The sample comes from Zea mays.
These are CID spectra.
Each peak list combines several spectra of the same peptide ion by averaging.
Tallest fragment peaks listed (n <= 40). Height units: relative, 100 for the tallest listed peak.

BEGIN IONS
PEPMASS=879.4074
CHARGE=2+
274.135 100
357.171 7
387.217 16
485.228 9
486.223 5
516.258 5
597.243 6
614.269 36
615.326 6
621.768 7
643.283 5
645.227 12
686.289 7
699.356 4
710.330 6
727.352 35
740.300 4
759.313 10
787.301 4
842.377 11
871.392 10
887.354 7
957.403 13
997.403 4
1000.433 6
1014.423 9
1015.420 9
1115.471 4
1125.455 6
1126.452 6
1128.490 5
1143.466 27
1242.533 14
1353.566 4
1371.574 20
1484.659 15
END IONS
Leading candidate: DLQQEIDDGEVEIPSA (almost certain, 99%)
Chemical formula: C73H116N18O32 | Calculated monoisotopic mass: 1756.8003 Da | Matched intensity: 83%
Fragment assignments: [(274.135, "y3+"), (387.217, "y4+"), (516.258, "y5+"), (615.326, "y6+"), (357.171, "b3+"), (485.228, "b4+"), (614.269, "b5+"), (727.352, "b6+"), (842.377, "b7+"), (957.403, "b8+"), (1014.423, "b9+"), (1143.466, "b10+"), (1242.533, "b11+"), (1371.574, "b12+"), (1484.659, "b13+"), (597.243, "b5-NH3+"), (710.330, "b6-NH3+"), (997.403, "b9-NH3+"), (1125.455, "b10-H2O+"), (1353.566, "b12-H2O+"), (699.356, "a6+"), (1115.471, "a10+"), (486.223, "b4+ isotope"), (1015.420, "b9+ isotope"), (1126.452, "b10-H2O+ isotope")]